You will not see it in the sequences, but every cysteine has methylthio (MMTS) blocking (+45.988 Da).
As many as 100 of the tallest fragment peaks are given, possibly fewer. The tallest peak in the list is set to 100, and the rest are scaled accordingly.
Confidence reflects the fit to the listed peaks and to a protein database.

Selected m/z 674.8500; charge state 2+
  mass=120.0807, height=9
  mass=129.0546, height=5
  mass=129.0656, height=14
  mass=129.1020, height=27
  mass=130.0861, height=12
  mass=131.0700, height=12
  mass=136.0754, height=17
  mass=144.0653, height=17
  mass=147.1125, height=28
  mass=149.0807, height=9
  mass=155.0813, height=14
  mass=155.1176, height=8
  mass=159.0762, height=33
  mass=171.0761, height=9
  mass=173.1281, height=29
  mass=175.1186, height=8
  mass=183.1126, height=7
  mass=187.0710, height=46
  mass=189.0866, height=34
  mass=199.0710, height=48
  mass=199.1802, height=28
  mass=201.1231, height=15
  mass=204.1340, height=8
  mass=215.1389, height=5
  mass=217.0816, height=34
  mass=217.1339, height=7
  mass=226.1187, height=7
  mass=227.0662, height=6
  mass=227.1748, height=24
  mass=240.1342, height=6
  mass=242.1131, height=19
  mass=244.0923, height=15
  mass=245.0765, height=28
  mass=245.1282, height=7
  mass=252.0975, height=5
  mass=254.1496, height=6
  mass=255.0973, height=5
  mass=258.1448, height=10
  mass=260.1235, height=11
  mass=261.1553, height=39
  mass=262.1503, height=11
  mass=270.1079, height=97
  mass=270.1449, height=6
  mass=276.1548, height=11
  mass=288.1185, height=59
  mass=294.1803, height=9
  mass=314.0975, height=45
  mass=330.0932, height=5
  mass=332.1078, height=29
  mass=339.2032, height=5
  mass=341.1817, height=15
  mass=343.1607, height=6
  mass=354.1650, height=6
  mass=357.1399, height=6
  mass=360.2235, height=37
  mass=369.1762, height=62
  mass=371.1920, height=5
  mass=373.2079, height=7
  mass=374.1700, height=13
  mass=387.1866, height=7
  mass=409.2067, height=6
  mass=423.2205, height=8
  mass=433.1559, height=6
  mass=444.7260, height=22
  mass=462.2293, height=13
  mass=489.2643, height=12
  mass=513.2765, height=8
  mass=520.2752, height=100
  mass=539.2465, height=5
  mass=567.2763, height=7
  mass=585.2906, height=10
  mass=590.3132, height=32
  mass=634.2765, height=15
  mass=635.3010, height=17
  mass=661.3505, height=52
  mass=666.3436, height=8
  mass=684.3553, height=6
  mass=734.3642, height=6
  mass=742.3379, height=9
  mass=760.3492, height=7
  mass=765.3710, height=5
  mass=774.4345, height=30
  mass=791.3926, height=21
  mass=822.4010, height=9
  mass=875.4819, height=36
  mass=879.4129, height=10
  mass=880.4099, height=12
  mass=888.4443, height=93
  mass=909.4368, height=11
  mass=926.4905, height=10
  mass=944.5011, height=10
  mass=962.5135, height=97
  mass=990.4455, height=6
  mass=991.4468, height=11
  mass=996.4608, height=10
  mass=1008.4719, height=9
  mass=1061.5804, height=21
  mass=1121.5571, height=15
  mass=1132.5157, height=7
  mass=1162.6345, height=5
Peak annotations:
b3-18: 270.1079
y10: 962.5135
b4-18: 369.1762
b3: 288.1185
y7: 661.3505
b2: 187.0710
y3: 261.1553
y4: 360.2235
y9: 875.4819
a2: 159.0762
y6: 590.3132
y8: 774.4345
y1: 147.1125
y1-18: 129.1020
y11: 1061.5804
y5: 489.2643
y1-17: 130.0861
a3: 260.1235
y10-18: 944.5011
p-17(2+): 666.3436
y2: 204.1340
b4: 387.1866
STLA internal: 373.2079
EVGG internal: 343.1607
y12: 1162.6345
Potential peptides:
#1 DATVSTLATEVGGK | near certain, 99%
Chemical formula: C56H97N15O23
Calculated mass: 1347.6882 Da
Bond coverage: 12 of 13
Source protein: MPN domain-containing protein (AXG93_2930s1010, A0A176VQB3)
Location: 189-202
Species: Marchantia polymorpha
Observed mass: 1347.685 Da
Order taken from the database: D1-A2
Another precursor seems to contribute: DTDEPGVDPFEK (2+), giving b2 217.0816, y2 276.1548, b3 332.1078, y3 423.2205, y4 520.2752, y5 635.3010, y7 791.3926, y8 888.4443, y10 1132.5157

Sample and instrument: The biological material was derived from Marchantia polymorpha. Cleavage enzyme: trypsin. MS2 spectra: HCD, acquired on Orbitrap Exploris 480.